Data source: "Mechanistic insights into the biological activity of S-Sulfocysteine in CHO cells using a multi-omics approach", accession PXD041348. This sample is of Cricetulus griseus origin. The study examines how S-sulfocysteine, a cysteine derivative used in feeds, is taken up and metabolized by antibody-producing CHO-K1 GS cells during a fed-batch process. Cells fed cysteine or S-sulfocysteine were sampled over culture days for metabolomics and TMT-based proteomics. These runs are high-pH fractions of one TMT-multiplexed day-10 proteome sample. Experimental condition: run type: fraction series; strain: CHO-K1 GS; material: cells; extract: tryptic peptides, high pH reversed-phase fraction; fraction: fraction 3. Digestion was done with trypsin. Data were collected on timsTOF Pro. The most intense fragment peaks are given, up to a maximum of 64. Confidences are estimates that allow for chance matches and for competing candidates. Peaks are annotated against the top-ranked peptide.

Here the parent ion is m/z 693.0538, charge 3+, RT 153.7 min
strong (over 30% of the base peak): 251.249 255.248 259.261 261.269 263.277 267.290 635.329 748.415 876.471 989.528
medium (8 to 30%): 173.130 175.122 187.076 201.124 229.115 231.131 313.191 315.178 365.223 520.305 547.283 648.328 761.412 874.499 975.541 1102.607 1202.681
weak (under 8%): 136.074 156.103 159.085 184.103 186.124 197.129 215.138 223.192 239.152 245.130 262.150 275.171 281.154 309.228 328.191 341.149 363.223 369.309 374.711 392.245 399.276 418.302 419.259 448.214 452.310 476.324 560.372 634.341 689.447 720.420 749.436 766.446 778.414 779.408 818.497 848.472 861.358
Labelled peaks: 262.150 (y2 +SR) | 448.214 (y4 +GE) | 547.283 (y5 +V) | 648.328 (y6 +T) | 761.412 (y7 +L) | 874.499 (y8 +L) | 989.528 (y9 +D) | 1102.607 (y10 +I) | 392.245 (b1 +(tmtpro)-S) | 520.305 (b2 +Q) | 635.329 (b3 +D) | 748.415 (b4 +L) | 876.471 (b5 +Q) | 975.541 (b6 +V) | 720.420 (a4) | 848.472 (a5)
Putative IDs:
- (tmtpro)-SQDLQVIDLLTVGESR	0.99
Modified residues: a TMTpro tag on the N-terminus
Molecular formula: C83[13C]7H154N22[15N]2O31
Theoretical neutral mass: 2076.1387 Da
Precursor error: +0.4 ppm
Intensity explained: 38%
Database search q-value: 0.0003
Organism: Cricetulus griseus
Observed mass: 2076.140 Da
Termini: one end was not made by the enzyme
Residues the ladder does not order: G13-E14, S15-R16